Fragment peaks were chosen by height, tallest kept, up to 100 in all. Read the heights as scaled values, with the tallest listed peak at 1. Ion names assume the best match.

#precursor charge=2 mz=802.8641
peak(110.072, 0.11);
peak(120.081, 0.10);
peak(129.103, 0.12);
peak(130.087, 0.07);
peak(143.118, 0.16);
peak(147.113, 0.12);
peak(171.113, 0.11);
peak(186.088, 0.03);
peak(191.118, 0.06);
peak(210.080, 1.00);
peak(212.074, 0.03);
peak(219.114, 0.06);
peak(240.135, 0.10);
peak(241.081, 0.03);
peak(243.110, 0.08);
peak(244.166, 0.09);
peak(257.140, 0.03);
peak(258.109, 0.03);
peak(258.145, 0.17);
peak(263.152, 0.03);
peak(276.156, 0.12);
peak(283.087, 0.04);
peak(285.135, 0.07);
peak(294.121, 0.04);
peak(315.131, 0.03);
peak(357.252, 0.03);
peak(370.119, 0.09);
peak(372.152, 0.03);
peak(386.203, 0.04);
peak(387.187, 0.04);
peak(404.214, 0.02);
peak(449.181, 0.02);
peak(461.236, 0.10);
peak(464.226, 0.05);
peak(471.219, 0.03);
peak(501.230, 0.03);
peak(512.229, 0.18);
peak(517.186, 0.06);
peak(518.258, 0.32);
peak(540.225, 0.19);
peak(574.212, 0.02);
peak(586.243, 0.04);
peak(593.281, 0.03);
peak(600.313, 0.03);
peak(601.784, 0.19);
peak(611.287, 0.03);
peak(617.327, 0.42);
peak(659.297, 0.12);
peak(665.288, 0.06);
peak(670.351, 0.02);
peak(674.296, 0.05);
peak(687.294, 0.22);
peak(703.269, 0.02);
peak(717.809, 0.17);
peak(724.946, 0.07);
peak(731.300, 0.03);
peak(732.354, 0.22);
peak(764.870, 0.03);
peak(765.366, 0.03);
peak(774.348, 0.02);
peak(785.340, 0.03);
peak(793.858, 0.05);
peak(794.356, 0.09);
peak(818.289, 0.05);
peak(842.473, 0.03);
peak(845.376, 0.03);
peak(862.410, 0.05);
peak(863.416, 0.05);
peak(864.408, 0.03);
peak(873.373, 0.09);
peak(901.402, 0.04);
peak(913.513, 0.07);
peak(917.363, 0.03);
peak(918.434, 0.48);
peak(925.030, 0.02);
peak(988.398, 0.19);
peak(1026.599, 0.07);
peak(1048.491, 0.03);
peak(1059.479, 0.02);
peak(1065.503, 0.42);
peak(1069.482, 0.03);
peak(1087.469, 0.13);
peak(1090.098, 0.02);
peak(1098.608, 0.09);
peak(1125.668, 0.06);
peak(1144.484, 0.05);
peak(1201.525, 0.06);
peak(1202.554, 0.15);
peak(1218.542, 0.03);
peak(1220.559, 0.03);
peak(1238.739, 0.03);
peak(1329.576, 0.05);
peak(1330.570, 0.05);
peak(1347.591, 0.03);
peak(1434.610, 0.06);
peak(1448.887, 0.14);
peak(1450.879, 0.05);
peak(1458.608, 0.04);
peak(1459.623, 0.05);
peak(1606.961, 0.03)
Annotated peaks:
918.43  y8
617.33  y6
1065.50  y9
518.26  y5
732.35  y7
687.29  b5
540.23  b4
601.78  y10(2+)
988.40  b7
512.23  a4
258.15  y2-18
1202.55  y10
1087.47  b8
659.30  a5
147.11  y1
129.10  y1-18
276.16  y2
110.07  immonium H
461.24  y4
120.08  immonium F
794.36  prec-17(2+)
873.37  b6
243.11  internal-GGQ
130.09  y1-17
285.14  internal-HF
665.29  b11(2+)
793.86  prec-18(2+)
1330.57  b11 iso1
1329.58  b11
1459.62  b12 iso1
1144.48  b9
586.24  internal-HFWD
1458.61  b12
387.19  y3-17
386.20  y3-18
901.40  y8-17
372.15  internal-GGQE
845.38  a6
257.14  internal-HF-28
315.13  internal-GQE
258.11  internal-QE
186.09  internal-GQ
501.23  y5-17
1059.48  a8
449.18  internal-FWD
404.21  y3
Ranked matches:
#1 (ac)-ISC(cam)HFWDVGGQEK	99%
Modifications: acetylation on the N-terminus and carbamidomethylation on C3 | Formula: C71H101N19O22S | Calculated monoisotopic mass: 1603.7089 Da | Precursor mass error: +2.9 ppm | Intensity explained: 59% | Backbone bonds with an ion: 10 of 12 | Protein's organism: Homo sapiens | Order not fixed by the main ion series: I1-C3

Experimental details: The biological source of the sample is Homo sapiens. Fragmentation | HCD.